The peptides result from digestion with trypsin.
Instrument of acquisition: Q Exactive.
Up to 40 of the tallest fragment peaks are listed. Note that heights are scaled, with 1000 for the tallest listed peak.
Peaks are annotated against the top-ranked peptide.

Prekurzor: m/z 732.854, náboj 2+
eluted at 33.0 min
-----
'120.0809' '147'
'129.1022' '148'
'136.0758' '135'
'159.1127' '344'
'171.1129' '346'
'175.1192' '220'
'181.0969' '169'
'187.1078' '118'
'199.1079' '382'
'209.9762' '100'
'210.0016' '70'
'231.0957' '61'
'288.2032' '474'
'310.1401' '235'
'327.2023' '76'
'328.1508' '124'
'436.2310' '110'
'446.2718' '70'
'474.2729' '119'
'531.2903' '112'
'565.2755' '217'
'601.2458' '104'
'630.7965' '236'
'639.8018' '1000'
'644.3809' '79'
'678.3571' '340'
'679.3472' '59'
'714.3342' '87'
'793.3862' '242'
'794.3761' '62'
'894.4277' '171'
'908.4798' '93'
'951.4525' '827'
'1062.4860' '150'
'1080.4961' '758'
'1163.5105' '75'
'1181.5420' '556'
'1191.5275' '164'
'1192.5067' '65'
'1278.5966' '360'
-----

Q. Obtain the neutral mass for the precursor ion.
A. Result 1463.693 Da; calc: (m/z − 1.00728) × 2.

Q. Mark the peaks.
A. 175.1192 = y1, 436.2310 = y3, 565.2755 = y4, 678.3571 = y5, 793.3862 = y6, 894.4277 = y7, 951.4525 = y8, 1080.4961 = y9, 1181.5420 = y10, 1278.5966 = y11, 639.8018 = y11^2, 187.1078 = b2, 1062.4860 = y9-H2O, 630.7965 = y11-H2O^2, 159.1127 = a2, 171.1129 = int(PT-CO), 181.0969 = int(PT-H2O), 199.1079 = int(PT), 231.0957 = int(TE), 310.1401 = int(PTE-H2O), 328.1508 = int(PTE), 601.2458 = int(PTEGTD), 120.0809 = immonium F

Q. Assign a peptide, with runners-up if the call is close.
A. SVPTEGTDIENFR
Match probability: 99%
Next best: none

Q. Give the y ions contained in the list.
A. y1, y3, y4, y5, y6, y7, y8, y9, y10 and y11.

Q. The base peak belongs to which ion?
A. It is y11^2 at m/z 639.8018: the last 11 residues (PTEGTDIENFR), charge 2+.